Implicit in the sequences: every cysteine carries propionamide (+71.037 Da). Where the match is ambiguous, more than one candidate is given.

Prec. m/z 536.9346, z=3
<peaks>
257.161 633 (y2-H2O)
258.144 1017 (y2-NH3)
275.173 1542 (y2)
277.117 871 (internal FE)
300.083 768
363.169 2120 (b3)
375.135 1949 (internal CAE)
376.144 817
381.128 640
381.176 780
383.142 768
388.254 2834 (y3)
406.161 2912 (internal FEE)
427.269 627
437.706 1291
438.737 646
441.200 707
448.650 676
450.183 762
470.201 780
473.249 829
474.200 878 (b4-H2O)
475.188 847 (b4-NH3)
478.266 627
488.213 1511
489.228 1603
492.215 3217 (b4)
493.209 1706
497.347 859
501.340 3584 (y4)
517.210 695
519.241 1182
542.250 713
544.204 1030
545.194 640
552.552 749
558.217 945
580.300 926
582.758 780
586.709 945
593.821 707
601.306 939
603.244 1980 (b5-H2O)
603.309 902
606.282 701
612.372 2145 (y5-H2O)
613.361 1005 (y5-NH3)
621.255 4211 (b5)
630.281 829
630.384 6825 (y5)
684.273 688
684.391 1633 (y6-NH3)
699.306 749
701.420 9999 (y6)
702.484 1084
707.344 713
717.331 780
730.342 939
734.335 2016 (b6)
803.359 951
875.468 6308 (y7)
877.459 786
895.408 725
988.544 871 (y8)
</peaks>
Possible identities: {"SQFEELCAELLQK": "99%"}
Modifications: only the fixed ones
Chemical formula: C70H113N17O24S
Calculated monoisotopic mass: 1607.7865 Da
Mass error: -2.8 ppm
Intensity explained: 62%
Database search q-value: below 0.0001
Protein match: Heat shock protein 105 kDa (HSPH1, Q92598)
Position in protein: 304-316
Taxon: Homo sapiens
Neutral mass: 1607.782 Da
Order not shown by the fragments: S1-F3, Q12-K13

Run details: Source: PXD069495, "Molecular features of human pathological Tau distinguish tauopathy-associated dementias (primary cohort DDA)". The origin of the sample is Homo sapiens. Sample conditions: material: cerebral cortex; clinical group: chronic traumatic encephalopathy; extract: sarkosyl-insoluble fraction. The digestion used trypsin. Recorded on timsTOF Pro.